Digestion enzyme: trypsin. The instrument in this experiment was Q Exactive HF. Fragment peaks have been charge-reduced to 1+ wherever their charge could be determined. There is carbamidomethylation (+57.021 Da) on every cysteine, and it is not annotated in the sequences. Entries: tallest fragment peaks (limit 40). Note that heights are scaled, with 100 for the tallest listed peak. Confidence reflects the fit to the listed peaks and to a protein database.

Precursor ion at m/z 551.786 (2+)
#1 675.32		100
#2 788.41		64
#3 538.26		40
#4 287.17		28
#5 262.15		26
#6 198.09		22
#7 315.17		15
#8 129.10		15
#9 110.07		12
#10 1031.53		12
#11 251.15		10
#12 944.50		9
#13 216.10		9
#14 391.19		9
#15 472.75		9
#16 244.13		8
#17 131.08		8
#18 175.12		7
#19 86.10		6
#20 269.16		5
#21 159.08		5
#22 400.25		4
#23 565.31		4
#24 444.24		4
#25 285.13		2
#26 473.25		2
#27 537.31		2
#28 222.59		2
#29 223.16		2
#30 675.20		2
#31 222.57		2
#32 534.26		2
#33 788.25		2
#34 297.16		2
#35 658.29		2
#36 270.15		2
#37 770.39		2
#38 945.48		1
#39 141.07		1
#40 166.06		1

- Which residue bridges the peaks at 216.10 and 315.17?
  Difference 99.07, in line with valine (V) (residue mass 99.07).

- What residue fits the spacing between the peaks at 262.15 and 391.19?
  The two peaks differ by 129.04; this matches glutamate (E), residue mass 129.04.

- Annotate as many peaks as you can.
  675.32 = y(5), 788.41 = y(6), 538.26 = y(4), 287.17 = a(4), 262.15 = y(2), 198.09 = b(3)-H2O, 315.17 = b(4), 110.07 = imm. H, 1031.53 = y(9), 251.15 = LH internal, 944.50 = y(8), 216.10 = b(3), 391.19 = y(3), 472.75 = y(8)^2, 244.13 = SGV internal, 131.08 = a(2), 175.12 = y(1), 86.10 = imm. L/I, 159.08 = b(2), 565.31 = b(6), 444.24 = y(7)^2, 285.13 = HF internal, 537.31 = a(6), 223.16 = LH-CO internal, 297.16 = b(4)-H2O, 658.29 = y(5)-NH3, 770.39 = y(6)-H2O, 141.07 = b(2)-H2O

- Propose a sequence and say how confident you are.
  ASGVLHFESR (99%)

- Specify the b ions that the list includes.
  b2, b3, b4 and b6.

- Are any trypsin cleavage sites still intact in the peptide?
  No missed sites.

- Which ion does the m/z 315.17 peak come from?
  Peak m/z 315.17 -> b(4): the first 4 residues (ASGV), charge 1+.

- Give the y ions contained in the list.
  y1, y2, y3, y4, y5, y6, y7, y8 and y9.